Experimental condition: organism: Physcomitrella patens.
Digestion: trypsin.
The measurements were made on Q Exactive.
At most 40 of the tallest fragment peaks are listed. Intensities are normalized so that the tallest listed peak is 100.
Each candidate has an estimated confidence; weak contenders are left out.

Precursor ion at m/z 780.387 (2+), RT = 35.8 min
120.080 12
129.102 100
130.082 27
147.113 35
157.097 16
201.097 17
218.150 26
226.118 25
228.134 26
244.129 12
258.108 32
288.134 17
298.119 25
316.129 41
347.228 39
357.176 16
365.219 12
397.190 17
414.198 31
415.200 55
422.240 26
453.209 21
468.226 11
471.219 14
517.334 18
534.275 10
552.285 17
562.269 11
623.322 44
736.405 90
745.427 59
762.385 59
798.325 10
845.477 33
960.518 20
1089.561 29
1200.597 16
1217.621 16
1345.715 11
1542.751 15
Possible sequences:
- (+42.01)-GDKQENTPMGISLK	99%
Modifications: acetylation on the N-terminus; Formula: C65H110N18O24S; Calculated monoisotopic mass: 1558.7661 Da; Bond coverage: 8 of 13; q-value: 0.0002; Protein match: Uncharacterized protein (LOC112282460, A9TM36); Residues: 2-15
Peak annotations: y1-H2O = 129.102 | y1 = 147.113 | y3 = 347.228 | b4-H2O = 453.209 | b4 = 471.219 | y5 = 517.334 | y7 = 745.427 | b7-NH3 = 798.325 | y9 = 960.518 | y10 = 1089.561 | y11-NH3 = 1200.597 | y11 = 1217.621 | y12 = 1345.715